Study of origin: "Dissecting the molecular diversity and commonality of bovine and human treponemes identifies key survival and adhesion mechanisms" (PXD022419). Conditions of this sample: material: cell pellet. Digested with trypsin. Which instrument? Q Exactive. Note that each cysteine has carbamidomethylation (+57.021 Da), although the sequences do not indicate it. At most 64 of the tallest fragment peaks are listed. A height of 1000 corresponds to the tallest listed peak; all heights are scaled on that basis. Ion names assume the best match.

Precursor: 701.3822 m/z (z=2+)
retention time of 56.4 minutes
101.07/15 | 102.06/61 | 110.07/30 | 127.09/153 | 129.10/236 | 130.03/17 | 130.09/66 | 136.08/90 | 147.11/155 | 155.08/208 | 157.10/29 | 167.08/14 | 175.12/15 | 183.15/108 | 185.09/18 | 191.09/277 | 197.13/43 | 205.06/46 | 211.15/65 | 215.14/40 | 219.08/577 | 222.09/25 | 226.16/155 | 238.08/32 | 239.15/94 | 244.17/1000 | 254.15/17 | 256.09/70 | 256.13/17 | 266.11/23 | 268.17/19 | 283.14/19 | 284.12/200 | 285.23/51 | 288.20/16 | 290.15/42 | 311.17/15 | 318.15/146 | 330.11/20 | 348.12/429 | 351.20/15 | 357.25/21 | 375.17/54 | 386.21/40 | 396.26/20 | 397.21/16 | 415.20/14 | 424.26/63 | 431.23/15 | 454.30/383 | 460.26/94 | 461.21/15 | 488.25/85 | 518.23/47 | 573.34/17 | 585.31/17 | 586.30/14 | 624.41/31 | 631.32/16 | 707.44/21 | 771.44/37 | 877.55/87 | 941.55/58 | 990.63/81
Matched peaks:
mz,ion
147.11,y1
244.17,y2
357.25,y3
454.30,y4
624.41,y6
771.44,y7
941.55,y9
219.08,b2
348.12,b3
461.21,b4
518.23,b5
631.32,b6
129.10,y1-18
130.09,y1-17
226.16,y2-18
707.44,y7-64
877.55,y9-64
990.63,y10-64
155.08,b2-64
284.12,b3-64
330.11,b3-18
397.21,b4-64
191.09,a2
183.15,internal IP-28
205.06,internal M[Oxidation]G
211.15,internal IP
268.17,internal GIP
318.15,internal GIM[Oxidation]
375.17,internal GIM[Oxidation]G
431.23,internal IGIM[Oxidation]
102.06,immonium E
Potential peptides:
- M[Oxidation]AEIGIM[Oxidation]GIPIPK: 99%
Calculated monoisotopic mass: 1400.7407 Da | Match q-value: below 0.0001 | Measured neutral mass: 1400.750 Da | Residues the ladder does not order: M1-A2, G8-I9